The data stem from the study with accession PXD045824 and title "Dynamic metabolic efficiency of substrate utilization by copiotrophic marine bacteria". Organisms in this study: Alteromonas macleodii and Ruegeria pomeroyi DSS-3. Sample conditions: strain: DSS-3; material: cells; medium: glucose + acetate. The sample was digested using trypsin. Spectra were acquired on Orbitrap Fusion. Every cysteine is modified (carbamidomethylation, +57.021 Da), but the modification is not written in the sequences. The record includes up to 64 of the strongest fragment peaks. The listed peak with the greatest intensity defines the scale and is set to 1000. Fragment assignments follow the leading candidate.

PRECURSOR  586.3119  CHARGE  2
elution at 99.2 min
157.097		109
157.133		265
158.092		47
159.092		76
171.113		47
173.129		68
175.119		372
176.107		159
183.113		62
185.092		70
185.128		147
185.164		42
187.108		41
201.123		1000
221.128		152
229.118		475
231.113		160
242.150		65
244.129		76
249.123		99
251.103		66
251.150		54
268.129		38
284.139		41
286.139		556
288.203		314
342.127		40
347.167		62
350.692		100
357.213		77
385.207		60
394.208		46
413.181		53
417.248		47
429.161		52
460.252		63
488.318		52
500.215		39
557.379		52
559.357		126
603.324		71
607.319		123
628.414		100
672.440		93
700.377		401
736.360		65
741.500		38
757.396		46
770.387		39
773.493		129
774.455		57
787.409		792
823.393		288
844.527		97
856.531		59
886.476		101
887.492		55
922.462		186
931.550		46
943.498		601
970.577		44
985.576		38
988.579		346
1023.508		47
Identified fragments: {"a2": 201.12, "y6": 787.41, "y8": 943.50, "b3": 286.14, "b2": 229.12, "y5": 700.38, "y1": 175.12, "y2": 288.20, "internal GV": 157.10, "y7": 886.48, "y5(2+)": 350.69, "a4": 357.21, "internal GVS": 244.13, "imm W": 159.09, "y4": 603.32, "internal SP": 185.09, "b4": 385.21, "internal PWE": 413.18, "y1-NH3": 158.09, "y3": 417.25, "internal LG": 171.11, "y6(2+)": 394.21, "internal PW": 284.14, "internal VS": 187.11, "y6-NH3": 770.39, "internal SPWE": 500.22, "b3-H2O": 268.13}
Top candidate: DLGVSPWEIR [90%]
PTMs: none
Molecular formula: C53H82N14O16
Precursor error: +5.1 ppm
Share of listed intensity explained: 61%
Backbone bonds with an ion: 8 of 9
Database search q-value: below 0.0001
Protein match: Xanthine dehydrogenase family protein, large subunit (SPO3019, Q5LP33)
Protein's organism: Ruegeria pomeroyi
Another precursor seems to contribute: ALGSATLALLSR/2 at m/z 586.85, with b2 185.13, b3 242.15, y4 488.32, y5 559.36, y6 672.44, y8 844.53, y9 931.55, y10 988.58